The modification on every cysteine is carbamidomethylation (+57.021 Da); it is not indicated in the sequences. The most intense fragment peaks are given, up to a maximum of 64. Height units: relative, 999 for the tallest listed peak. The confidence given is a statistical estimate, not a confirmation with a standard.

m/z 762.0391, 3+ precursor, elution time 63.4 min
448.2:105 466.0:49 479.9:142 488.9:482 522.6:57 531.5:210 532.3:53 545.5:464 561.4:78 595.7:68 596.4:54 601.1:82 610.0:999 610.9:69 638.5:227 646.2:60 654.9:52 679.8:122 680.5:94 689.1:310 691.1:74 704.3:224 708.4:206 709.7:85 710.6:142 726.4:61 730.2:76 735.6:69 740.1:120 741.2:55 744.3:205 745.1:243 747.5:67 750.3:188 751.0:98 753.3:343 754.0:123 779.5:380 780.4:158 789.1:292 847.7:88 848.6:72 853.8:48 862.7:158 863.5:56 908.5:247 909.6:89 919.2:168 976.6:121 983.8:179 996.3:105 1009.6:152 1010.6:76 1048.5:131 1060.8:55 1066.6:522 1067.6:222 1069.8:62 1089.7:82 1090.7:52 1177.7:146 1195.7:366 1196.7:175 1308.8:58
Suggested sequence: GVHCHIGSQIEGTEAFIETAK (99%)
Theoretical neutral mass: 2283.0954 Da | Precursor error: +0.0 ppm | Intensity explained: 73% | Bonds covered: 14 of 20 | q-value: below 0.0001 | From protein: Diaminopimelate decarboxylase (lysA, A0A0H3KCP4) | Position in protein: 196-216 | Observed mass: 2283.095 Da
Ions assigned:
448.2 y4
488.9 b9^2
545.5 b10^2
561.4 y5
601.1 b11-H2O^2
610.0 b11^2
638.5 b12^2
654.9 y12^2
679.8 b13-H2O^2
689.1 b13^2
704.3 b6
708.4 y6
744.3 b14-H2O^2 or b7-NH3
753.3 b14^2
779.5 y7
780.4 y7 iso1
789.1 b15^2
847.7 y16^2
862.7 b16^2
908.5 y8
909.6 y8 iso1
919.2 b17^2
976.6 b9
983.8 b18^2
996.3 y18^2
1009.6 y9
1010.6 y9 iso1
1066.6 y10
1067.6 y10 iso1
1069.8 b20^2
1089.7 b10
1090.7 b10 iso1
1195.7 y11
1196.7 y11 iso1
1308.8 y12

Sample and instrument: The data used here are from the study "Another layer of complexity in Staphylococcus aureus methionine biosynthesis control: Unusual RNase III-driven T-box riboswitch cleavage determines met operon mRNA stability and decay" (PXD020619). Source organism: Staphylococcus aureus subsp. aureus str. Newman. Sample details: strain: Newman; material: cells; medium: chemically defined medium without methionine; treatment: methionine addition after methionine deprivation; dose: 10 mM methionine; time: 60 min after methionine addition; method: Orbitrap Elite, label-free. Digestion: trypsin. The fragmentation method was CID. Fragment tolerance: 0.5 m/z.